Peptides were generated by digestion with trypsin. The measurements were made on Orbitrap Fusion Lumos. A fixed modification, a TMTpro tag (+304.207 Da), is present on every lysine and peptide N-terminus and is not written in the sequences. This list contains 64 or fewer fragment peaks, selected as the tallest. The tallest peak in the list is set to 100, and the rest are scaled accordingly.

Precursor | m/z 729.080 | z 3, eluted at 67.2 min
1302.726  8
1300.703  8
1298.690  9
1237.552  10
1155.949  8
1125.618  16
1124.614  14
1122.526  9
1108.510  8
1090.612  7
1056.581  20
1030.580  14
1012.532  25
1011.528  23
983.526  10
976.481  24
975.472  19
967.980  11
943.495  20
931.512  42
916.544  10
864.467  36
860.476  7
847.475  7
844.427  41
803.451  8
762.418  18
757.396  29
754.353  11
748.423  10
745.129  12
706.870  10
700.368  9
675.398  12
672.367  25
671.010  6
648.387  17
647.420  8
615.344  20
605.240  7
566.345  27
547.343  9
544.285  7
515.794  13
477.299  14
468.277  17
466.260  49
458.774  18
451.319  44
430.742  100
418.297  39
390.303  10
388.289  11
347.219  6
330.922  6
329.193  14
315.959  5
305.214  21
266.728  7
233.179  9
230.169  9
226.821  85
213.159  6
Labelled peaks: intact tag = 305.214; y3 = 329.193; a1 = 390.303; b1 = 418.297; y5 = 544.285; b2 = 547.343; b3 = 675.398; y7 = 700.368; y8 = 757.396; b4 = 803.451; y9 = 844.427; b5 = 860.476; b6 = 931.512; y10 = 943.495; b7 = 1030.580; y11 = 1056.581
Best match: LEQQGAVVLVSGGVQSPGR - high, 99%
Modifications: only the fixed ones; Cleavages seen: 14 of 18; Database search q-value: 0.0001; Observed mass: 2184.218 Da; Order taken from the database: G13-V14, Q15-S16, P17-R19